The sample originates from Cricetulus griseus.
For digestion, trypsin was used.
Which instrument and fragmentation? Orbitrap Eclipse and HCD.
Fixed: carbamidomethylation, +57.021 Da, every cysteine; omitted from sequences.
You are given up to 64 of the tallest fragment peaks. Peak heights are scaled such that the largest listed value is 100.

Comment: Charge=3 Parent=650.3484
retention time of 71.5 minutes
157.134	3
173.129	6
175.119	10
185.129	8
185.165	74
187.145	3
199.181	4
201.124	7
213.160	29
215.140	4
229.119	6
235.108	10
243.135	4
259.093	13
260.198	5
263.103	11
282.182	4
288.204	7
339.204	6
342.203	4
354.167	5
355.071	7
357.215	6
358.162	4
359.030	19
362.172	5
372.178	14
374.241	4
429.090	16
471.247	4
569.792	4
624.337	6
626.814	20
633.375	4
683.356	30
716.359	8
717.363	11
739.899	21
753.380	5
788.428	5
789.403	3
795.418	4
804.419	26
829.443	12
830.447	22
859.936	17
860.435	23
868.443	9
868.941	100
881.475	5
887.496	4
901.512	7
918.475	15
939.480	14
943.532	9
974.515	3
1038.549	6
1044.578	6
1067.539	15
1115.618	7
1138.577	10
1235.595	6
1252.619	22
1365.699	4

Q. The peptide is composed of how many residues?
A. Residue count: 17.

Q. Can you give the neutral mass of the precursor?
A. Taking the proton mass 1.00728 off the m/z and then multiplying by 3 gives 1948.023 Da.

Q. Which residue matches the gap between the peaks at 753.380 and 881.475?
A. Gap of 128.095 observed, consistent with residue mass 128.095 for lysine (K).

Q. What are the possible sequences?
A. LVEELINAGEKESYNLK
Confidence: 0.99

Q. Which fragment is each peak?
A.
mz,ion
185.165,a2
201.124,VE-CO internal
213.160,b2
215.140,EL-CO internal
229.119,VE internal
243.135,EL internal
259.093,EE internal
260.198,y2
342.203,b3
354.167,EEL-H2O internal
357.215,y3-NH3
358.162,VEE internal
372.178,EEL internal
374.241,y3
471.247,b4
569.792,y10++
624.337,y5
626.814,y11++
683.356,y12++
739.899,y13++
753.380,y6
795.418,y14-H2O++
804.419,y14++
859.936,y15-H2O++
860.435,y15-NH3++
868.941,y15++
881.475,y7
918.475,y16++
1067.539,y9
1138.577,y10
1235.595,y11-NH3
1252.619,y11
1365.699,y12
Probably co-isolated: DFVASIDATYAK/2 at m/z 650.83, with b2 263.103, b3 362.172, y8 868.443, y9 939.480, y10 1038.549